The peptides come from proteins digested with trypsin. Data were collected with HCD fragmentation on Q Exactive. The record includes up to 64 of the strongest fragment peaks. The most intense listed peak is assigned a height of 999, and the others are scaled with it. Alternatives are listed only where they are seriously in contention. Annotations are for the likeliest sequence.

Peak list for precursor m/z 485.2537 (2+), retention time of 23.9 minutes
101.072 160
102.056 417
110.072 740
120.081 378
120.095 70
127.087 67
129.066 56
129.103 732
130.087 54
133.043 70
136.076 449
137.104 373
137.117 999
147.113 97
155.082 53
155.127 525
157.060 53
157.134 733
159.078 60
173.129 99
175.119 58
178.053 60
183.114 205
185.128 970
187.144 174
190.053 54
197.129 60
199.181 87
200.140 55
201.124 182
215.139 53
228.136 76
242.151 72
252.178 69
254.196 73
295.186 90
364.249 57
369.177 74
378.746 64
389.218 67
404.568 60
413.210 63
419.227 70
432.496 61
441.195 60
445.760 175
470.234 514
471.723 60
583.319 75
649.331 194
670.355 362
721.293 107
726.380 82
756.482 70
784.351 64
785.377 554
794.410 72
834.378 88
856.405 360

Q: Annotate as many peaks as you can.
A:
413.210,y3
470.234,y4
583.319,y5
670.355,y6
856.405,y8
185.128,b2
785.377,b8
369.177,b4-H2O
157.134,a2

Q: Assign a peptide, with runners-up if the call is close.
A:
  IADSIGNNR[Label:13C(6)15N(4)] [high]

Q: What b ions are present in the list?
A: b2 and b8.

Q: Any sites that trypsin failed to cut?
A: None.

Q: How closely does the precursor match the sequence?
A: Since the calculated m/z is 485.2530, the error works out to +1.4 ppm.

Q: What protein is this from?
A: Protein NEDD1 (NEDD1, Q8NHV4, Homo sapiens), residues 571 to 579.